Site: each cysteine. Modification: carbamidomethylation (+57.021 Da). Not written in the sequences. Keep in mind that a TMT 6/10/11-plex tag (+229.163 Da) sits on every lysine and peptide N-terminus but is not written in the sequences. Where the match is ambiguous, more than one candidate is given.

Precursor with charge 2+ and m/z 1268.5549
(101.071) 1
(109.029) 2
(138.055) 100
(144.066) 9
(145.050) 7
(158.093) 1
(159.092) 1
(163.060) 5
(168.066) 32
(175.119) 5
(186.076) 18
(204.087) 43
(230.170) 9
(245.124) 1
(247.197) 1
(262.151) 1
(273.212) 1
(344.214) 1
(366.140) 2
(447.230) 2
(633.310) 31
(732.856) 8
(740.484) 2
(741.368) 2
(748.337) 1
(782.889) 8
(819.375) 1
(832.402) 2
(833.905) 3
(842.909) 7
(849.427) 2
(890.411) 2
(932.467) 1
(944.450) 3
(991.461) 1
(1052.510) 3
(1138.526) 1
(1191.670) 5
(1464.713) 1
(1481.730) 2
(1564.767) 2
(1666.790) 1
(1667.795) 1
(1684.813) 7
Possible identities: {"N[Glycan:HexNAc2Hex4]FTAADWGQSR": 0.90}
Modifications: an N-glycan of composition HexNAc2Hex4 on N1; Calculated monoisotopic mass: 2535.0962 Da; Mass error: -0.4 ppm; Explained intensity: 85%; Protein: Collagen alpha-1(VI) chain (COL6A1, P12109); Location: 212-222; Taxon: Homo sapiens
Explained peaks:
(101.071) 1 "Imm-Q"
(109.029) 2 "?"
(138.055) 100 "HexNAc fragment oxonium"
(144.066) 9 "HexNAc fragment oxonium"
(145.050) 7 "?"
(158.093) 1 "y1-NH3+"
(159.092) 1 "Imm-W"
(163.060) 5 "?"
(168.066) 32 "HexNAc-2H2O oxonium"
(175.119) 5 "y1+"
(186.076) 18 "HexNAc-H2O oxonium"
(204.087) 43 "HexNAc oxonium"
(230.170) 9 "intact tag"
(245.124) 1 "y2-NH3+"
(247.197) 1 "?"
(262.151) 1 "y2+"
(273.212) 1 "?"
(344.214) 1 "b1+"
(366.140) 2 "HexHexNAc oxonium"
(447.230) 2 "y4+"
(633.310) 31 "y5+"
(732.856) 8 "?"
(740.484) 2 "?"
(741.368) 2 "Y0++"
(748.337) 1 "y6+"
(782.889) 8 "?"
(819.375) 1 "y7+"
(832.402) 2 "b6-NH3+"
(833.905) 3 "?"
(842.909) 7 "Y1++"
(849.427) 2 "b6+"
(890.411) 2 "y8+"
(932.467) 1 "?"
(944.450) 3 "Y2++"
(991.461) 1 "y9+"
(1052.510) 3 "?"
(1138.526) 1 "y10+"
(1191.670) 5 "?"
(1464.713) 1 "?"
(1481.730) 2 "Y0+"
(1564.767) 2 "?"
(1666.790) 1 "?"
(1667.795) 1 "?"
(1684.813) 7 "Y1+"

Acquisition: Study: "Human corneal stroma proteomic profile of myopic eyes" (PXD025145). Species: Homo sapiens. Digest: trypsin. Spectra were acquired by HCD fragmentation; the instrument was Q Exactive.